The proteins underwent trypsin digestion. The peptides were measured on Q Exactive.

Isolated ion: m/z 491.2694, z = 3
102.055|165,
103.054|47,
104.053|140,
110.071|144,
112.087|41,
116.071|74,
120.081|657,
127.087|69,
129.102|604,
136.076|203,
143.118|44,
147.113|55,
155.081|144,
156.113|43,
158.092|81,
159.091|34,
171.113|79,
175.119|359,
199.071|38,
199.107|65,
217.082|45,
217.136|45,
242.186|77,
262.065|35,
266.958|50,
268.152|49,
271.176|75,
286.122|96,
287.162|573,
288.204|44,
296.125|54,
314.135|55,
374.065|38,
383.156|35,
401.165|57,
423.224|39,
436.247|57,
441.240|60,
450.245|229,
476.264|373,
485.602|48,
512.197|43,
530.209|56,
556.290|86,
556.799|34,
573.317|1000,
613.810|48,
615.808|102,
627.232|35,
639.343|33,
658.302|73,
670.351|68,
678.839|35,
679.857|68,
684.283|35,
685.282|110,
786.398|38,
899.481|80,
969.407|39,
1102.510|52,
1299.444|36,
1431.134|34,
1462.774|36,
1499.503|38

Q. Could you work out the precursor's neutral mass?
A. 1470.786 Da [(m/z − 1.00728) × 3].

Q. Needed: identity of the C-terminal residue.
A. That is arginine (R).

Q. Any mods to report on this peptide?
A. No reportable modification.

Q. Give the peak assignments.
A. {"102.055": "immonium E", "104.053": "immonium M", "112.087": "immonium R-NH3", "127.087": "internal-PG-CO", "155.081": "internal-PG", "158.092": "y1-NH3", "171.113": "internal-PT-CO", "175.119": "y1", "199.071": "internal-TD-H2O", "199.107": "internal-PT", "217.082": "internal-TD", "242.186": "b2", "271.176": "y2-NH3", "286.122": "internal-PGM", "287.162": "y5²⁺", "288.204": "y2", "296.125": "internal-PTD-H2O", "314.135": "internal-PTD", "401.165": "internal-PTDS", "441.240": "b8-H2O²⁺", "450.245": "b8²⁺", "476.264": "y4", "530.209": "internal-PTDSE", "556.290": "y5-NH3", "573.317": "y5", "615.808": "y11²⁺", "679.857": "y12²⁺", "899.481": "b8", "1102.510": "y10"}

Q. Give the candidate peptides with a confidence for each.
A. LKKPTDSEPGMIR - 99%

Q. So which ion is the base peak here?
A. It is y5 at m/z 573.317: the last 5 residues (PGMIR), charge 1+.

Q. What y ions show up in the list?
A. y1, y2, y4, y5, y10, y11 and y12.

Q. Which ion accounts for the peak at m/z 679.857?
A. m/z 679.857 is identified as y12²⁺, representing the last 12 residues (KKPTDSEPGMIR), charge 2+.